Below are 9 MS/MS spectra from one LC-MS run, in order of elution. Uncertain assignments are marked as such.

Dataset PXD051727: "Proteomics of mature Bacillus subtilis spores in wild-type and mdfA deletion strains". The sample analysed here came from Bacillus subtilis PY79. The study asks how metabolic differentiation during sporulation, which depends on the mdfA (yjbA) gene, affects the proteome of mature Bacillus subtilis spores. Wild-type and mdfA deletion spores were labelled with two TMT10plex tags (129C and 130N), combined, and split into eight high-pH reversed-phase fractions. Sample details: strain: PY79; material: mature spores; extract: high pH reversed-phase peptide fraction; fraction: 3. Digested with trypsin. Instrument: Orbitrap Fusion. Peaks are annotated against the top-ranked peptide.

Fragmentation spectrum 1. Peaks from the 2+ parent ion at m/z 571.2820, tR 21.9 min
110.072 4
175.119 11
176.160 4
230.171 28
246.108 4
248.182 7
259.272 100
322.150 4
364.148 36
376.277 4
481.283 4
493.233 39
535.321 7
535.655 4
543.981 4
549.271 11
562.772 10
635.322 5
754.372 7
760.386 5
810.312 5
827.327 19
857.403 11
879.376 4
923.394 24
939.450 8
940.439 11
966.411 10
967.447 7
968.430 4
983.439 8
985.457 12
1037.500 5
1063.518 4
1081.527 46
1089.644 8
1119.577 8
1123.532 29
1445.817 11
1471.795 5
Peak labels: none made
Call: none found
Observed mass: 1140.549 Da

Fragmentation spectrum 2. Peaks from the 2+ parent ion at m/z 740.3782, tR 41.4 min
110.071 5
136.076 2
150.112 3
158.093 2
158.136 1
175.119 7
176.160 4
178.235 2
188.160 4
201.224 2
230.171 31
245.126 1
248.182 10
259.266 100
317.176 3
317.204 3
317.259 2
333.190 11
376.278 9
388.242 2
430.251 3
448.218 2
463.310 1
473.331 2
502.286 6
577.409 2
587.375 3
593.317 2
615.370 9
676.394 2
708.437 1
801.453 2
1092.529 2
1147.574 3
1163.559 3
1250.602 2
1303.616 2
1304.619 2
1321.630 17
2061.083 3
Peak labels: y(1)-NH3 at 158.093, y(1) at 175.119, tag ion at 230.171, y(2)-NH3 at 245.126, b(1) at 317.204, y(3) at 333.190, b(2) at 388.242, y(4) at 448.218, b(4) at 502.286, a(5) at 587.375, b(5) at 615.370, b(6) at 801.453
Call: (+229.16)-SAGGIWTEDASR at M+1 [99%]
Bond coverage: 8 of 11
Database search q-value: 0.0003
Observed mass: 1478.742 Da (M+1 peak)

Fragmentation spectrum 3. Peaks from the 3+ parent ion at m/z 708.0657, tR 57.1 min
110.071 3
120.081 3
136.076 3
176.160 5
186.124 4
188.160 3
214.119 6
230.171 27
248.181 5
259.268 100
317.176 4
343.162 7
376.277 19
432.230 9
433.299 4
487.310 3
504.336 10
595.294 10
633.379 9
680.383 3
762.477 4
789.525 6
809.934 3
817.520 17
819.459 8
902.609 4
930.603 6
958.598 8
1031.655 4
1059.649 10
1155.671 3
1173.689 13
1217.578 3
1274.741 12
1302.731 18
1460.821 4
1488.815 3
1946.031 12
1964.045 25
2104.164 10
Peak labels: tag ion at 230.171, y(1) at 376.277, y(2)-NH3 at 487.310, y(2) at 504.336, y(3) at 633.379, a(3) at 789.525, b(3) at 817.520, y(4) at 819.459, a(4) at 902.609, b(4) at 930.603, a(5) at 1031.655, b(5) at 1059.649, b(6)-H2O at 1155.671, b(6) at 1173.689, a(7) at 1274.741, b(7) at 1302.731, a(8) at 1460.821, b(8) at 1488.815
Call: (+229.16)-TK(+229.16)EIENEWEQK(+229.16) at M+1 [99%]
Bond coverage: 8 of 10
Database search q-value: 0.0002
Observed mass: 2121.175 Da (M+1 peak)

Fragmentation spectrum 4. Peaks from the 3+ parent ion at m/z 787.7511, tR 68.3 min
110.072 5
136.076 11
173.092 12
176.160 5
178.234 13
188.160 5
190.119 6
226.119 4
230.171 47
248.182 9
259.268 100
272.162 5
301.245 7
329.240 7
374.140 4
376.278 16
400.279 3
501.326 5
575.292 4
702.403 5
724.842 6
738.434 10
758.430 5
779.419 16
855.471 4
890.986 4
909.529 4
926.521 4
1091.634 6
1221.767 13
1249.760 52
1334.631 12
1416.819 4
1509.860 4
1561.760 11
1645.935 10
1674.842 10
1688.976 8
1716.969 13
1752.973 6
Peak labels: imm(Y) at 136.076, tag ion at 230.171, y(1) at 376.278, b(5) at 758.430, b(14)-NH3 at 1674.842
Call: (+229.16)-ANITEAESVM(+15.99)ITADQYK(+229.16) at M+3 [40%]; or something else [60%]
Observed mass: 2360.231 Da (M+3 peak)

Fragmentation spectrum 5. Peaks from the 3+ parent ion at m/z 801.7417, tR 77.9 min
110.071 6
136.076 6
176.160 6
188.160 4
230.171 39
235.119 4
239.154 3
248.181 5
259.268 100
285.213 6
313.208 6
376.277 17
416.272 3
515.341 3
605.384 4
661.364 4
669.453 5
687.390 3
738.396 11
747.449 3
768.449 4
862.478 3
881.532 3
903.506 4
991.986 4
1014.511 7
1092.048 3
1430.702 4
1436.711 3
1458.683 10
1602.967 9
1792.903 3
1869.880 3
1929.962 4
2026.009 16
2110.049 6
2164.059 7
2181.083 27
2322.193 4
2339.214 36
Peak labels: imm(H) at 110.071, imm(Y) at 136.076, tag ion at 230.171, y(1) at 376.277, y(3) at 605.384, b(4)-CH4SO at 661.364, y(4) at 768.449, y(5) at 881.532, b(10)-CH4SO at 1458.683, y(12) at 1792.903, y(13) at 1929.962
Call: (+229.16)-M(+15.99)PHNLEEQFEIYTQK(+229.16) with a sodium ion in place of a proton (+21.982 Da) (unlocalised) [40%]; or something else [60%]
Observed mass: 2402.203 Da

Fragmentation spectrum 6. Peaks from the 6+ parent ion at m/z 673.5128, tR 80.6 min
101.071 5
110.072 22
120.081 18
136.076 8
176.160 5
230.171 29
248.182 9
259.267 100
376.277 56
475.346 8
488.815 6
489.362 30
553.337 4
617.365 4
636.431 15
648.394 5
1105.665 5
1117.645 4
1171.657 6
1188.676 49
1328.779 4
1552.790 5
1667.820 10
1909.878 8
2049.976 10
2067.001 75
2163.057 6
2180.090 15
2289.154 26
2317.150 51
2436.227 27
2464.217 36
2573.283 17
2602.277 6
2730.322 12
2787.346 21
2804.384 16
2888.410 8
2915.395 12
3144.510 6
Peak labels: imm(Q) at 101.071, imm(H) at 110.072, imm(F) at 120.081, imm(Y) at 136.076, tag ion at 230.171, y(1) at 376.277, y(2) at 489.362, y(3) at 636.431, b(4) at 648.394, b(11) at 1552.790, b(12) at 1667.820, b(16)-NH3 at 2049.976, b(16) at 2067.001, b(17)-NH3 at 2163.057, b(17) at 2180.090, a(18) at 2289.154, b(18) at 2317.150, a(19) at 2436.227, b(19) at 2464.217, b(21) at 2730.322, b(22) at 2787.346, b(23) at 2915.395
Call: (+229.16)-TAFVYREPTEEDRAGDLHFHEGQIDQQFLK(+229.16) at M+1 [85%]; or something else [15%]
Bond coverage: 13 of 29
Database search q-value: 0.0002
Observed mass: 4035.033 Da (M+1 peak)

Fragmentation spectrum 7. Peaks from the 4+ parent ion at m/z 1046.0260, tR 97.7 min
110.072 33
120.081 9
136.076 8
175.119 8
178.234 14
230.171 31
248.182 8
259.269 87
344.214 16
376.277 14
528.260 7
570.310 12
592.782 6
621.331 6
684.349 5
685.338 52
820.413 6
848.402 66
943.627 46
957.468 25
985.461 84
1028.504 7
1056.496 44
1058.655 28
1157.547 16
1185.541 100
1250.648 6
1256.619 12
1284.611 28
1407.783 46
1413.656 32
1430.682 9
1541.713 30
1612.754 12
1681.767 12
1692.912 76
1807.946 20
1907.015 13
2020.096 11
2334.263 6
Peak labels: imm(H) at 110.072, imm(F) at 120.081, imm(Y) at 136.076, y(1) at 175.119, tag ion at 230.171, b(1) at 344.214, b(3) at 570.310, b(4) at 685.338, a(5) at 820.413, b(5) at 848.402, y(6) at 943.627, a(6) at 957.468, b(6) at 985.461, a(7) at 1028.504, b(7) at 1056.496, y(7) at 1058.655, a(8) at 1157.547, b(8) at 1185.541, a(9) at 1256.619, b(9) at 1284.611, y(10) at 1407.783, b(10) at 1413.656, b(11) at 1541.713, b(12) at 1612.754, b(13)-H2O at 1681.767, y(13) at 1692.912, y(14) at 1807.946, y(15) at 1907.015, y(16) at 2020.096, y(20) at 2334.263
Call: (+229.16)-NPEN(+0.98)YHAEVEQASFGTGVLVDGLDFSDDK(+229.16)LLQGR at M+1 [90%]
Bond coverage: 20 of 33
Observed mass: 4180.075 Da (M+1 peak)

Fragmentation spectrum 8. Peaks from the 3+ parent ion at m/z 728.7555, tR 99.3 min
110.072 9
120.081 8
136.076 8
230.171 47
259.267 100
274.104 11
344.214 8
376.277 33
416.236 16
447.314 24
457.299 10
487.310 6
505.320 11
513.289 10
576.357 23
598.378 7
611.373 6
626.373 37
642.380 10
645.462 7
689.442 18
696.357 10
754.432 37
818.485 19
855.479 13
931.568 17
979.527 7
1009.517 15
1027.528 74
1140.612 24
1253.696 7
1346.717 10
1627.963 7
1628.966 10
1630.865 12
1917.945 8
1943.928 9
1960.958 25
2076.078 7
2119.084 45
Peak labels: tag ion at 230.171, int. TGD at 274.104, b(2) at 416.236, y(2) at 447.314, int. EK(+229.16) at 487.310, b(3) at 513.289, y(3) at 576.357, a(4) at 598.378, b(4) at 626.373, y(4) at 689.442, b(5) at 754.432, y(5) at 818.485, b(6) at 855.479, y(6) at 931.568, b(8)-H2O at 1009.517, b(8) at 1027.528, b(9) at 1140.612, b(10) at 1253.696
Call: (+229.16)-GEPIQTGDLLLEIEK(+229.16)A [99%]
Bond coverage: 12 of 15
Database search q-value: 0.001
Observed mass: 2183.245 Da
Specificity: one end was not made by the enzyme

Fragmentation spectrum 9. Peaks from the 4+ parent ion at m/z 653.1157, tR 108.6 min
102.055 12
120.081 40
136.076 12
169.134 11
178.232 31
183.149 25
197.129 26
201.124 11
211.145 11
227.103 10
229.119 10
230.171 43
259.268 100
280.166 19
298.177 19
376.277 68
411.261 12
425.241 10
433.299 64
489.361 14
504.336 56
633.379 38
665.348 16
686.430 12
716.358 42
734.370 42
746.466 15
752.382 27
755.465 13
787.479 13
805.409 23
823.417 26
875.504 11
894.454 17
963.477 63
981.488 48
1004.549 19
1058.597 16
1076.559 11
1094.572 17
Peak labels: imm(E) at 102.055, imm(Y) at 136.076, int. IP-CO at 183.149, int. SI at 201.124, int. IP at 211.145, int. VE at 229.119, tag ion at 230.171, int. SIP-H2O at 280.166, int. SIP at 298.177, y(1) at 376.277, int. SIPI at 411.261, y(2) at 433.299, y(3) at 504.336, y(4) at 633.379, b(4) at 665.348, b(5)-H2O at 734.370, y(5) at 746.466, b(5) at 752.382, b(6)-H2O at 805.409, b(6) at 823.417, y(6) at 875.504, b(7) at 894.454, b(8)-H2O at 963.477, b(8) at 981.488, y(7) at 1004.549, b(9)-H2O at 1076.559, b(9) at 1094.572
Call: (+229.16)-YGNTSAASIPISLVEELEAGK(+229.16) at M+2 [99%]
Bond coverage: 13 of 20
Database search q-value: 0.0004
Observed mass: 2608.434 Da (M+2 peak)